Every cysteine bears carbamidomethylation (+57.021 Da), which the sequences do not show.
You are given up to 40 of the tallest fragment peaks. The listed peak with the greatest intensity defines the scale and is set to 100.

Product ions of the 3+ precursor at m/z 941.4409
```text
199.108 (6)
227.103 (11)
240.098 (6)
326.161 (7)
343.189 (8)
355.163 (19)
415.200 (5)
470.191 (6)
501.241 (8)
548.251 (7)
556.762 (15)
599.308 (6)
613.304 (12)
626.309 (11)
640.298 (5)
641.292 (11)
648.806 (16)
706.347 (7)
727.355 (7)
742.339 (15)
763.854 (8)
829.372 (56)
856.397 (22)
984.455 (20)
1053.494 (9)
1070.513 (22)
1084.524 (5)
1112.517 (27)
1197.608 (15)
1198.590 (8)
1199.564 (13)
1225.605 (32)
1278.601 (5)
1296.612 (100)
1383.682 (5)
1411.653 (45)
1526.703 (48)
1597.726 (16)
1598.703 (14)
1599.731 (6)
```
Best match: WRGPETEQQLWDPEQLSTSTYDR
P(correct): 99%
Other contenders: none in contention
Modifications: none | Elemental formula: C123H180N34O43 | Intensity explained: 92% | Order not fixed by the main ion series: W1-R2, G3-E5, Q15-L16, S19-R23
Fragment ions: internal PE-CO 199.108, internal PE 227.103, b2-NH3 326.161, b2 343.189, internal PEQ 355.163, internal LWD 415.200, internal DPEQ 470.191, b9-NH3 2+ 548.251, b9 2+ 556.762, b10 2+ 613.304, b5 626.309, y11-NH3 2+ 640.298, y5 641.292, y11 2+ 648.806, b11 2+ 706.347, b6 727.355, y6 742.339, b12 2+ 763.854, y7 829.372, b7 856.397, b8 984.455, y9-NH3 1053.494, y9 1070.513, a9 1084.524, b9 1112.517, a10 1197.608, y10 1199.564, b10 1225.605, y11-H2O 1278.601, y11 1296.612, precursor 2+ 1411.653, b12 1526.703, y13 1597.726

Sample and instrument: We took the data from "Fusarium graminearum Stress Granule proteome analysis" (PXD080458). The sample derives from Fusarium graminearum. Conditions of this sample: extract: stress granule-enriched fraction. Protein cleavage by trypsin. These spectra were measured on Q Exactive.